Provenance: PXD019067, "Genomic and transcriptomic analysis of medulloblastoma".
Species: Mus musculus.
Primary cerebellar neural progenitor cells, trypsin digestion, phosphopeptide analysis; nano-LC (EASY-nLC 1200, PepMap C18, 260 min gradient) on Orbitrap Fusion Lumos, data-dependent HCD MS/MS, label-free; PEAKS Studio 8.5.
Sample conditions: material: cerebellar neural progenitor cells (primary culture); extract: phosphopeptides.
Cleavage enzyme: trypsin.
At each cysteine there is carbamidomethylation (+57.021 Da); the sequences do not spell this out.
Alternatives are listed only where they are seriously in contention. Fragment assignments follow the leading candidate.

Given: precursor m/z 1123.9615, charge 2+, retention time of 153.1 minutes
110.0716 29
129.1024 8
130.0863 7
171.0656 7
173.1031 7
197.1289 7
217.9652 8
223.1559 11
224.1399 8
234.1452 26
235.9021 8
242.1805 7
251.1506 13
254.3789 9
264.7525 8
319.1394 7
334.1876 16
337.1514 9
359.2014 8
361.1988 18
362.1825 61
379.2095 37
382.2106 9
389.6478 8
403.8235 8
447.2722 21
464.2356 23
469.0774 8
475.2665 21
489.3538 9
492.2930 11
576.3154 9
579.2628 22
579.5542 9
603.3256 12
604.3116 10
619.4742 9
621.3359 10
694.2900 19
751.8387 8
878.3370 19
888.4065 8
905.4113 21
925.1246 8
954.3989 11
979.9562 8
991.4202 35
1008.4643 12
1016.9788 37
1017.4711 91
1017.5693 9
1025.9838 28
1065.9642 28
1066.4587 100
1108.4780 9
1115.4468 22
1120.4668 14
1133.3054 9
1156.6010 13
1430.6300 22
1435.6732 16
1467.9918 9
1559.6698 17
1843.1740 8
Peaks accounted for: immonium H (110.0716); y(1)-H2O+ (129.1024); y(1)-NH3+ (130.0863); b(2)-H2O+ (224.1399); y(2)+ (234.1452); b(3)-H2O+ (361.1988); b(3)-NH3+ (362.1825); b(3)+ (379.2095); y(4)+ (464.2356); b(4)-NH3+ (475.2665); b(4)+ (492.2930); y(5)+ (579.2628); b(5)-H2O+ (603.3256); b(5)-NH3+ (604.3116); b(5)+ (621.3359); y(6)+ (694.2900); y(8)-H3PO4+ (878.3370); y(17)-H3PO4++ (954.3989); y(9)-H3PO4+ (991.4202); precursor-NH3++ (1115.4468); y(10)-H3PO4+ (1120.4668)
Shortlist:
* QLHIEGAS[+79.9663]LELS[+79.9663]DDDTESK, probability 99%
Formula: C86H141N23O43P2
Monoisotopic mass: 2245.9029 Da
Mass error: +2.5 ppm
Matched intensity: 39%
Bonds covered: 7 of 18
Order not shown by the fragments: Q1-H3, G6-D13, T16-E17, S18-K19